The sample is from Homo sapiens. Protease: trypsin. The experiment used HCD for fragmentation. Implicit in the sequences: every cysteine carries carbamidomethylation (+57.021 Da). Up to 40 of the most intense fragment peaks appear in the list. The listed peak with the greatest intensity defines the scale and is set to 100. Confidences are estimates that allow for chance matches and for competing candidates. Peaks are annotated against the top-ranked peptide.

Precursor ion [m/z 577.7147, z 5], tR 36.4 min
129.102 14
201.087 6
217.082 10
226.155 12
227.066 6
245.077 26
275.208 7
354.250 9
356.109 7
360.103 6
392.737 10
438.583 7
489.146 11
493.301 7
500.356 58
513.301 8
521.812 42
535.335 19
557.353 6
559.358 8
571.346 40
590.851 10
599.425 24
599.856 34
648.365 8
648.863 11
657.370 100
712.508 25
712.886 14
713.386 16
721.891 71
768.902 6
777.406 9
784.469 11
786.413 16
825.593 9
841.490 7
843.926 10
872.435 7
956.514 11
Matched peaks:
y1-18: 129.102
internal-DE-28: 217.082
b2: 226.155
internal-DE-18: 227.066
internal-DE: 245.077
y2: 275.208
internal-PKK: 354.250
internal-DED: 360.103
b12^3+: 438.583
internal-DEED: 489.146
b8^2+: 493.301
y4: 500.356
b9-17^2+: 513.301
b9^2+: 521.812
y9^2+: 535.335
b10^2+: 571.346
b11-18^2+: 590.851
y5: 599.425
b11^2+: 599.856
b12-18^2+: 648.365
b12-17^2+: 648.863
b12^2+: 657.370
y6: 712.508
b13-18^2+: 712.886
b13-18^2+ 13C: 713.386
b13^2+: 721.891
b14-18^2+: 777.406
b14^2+: 786.413
y7: 825.593
b15^2+: 843.926
y15^2+: 872.435
Leading candidate: PKRKVTFQGVGDEEDEDEIIVPKKK
Assignment confidence: confident
Modified residues: none; Formula: C127H210N34O42; Monoisotopic mass: 2883.5342 Da; Cleavages seen: 15 of 24; Taxon: Homo sapiens; Neutral mass: 2883.537 Da; Order not fixed by the main ion series: P1-K2, R3-Q8, D17-E18, P22-K23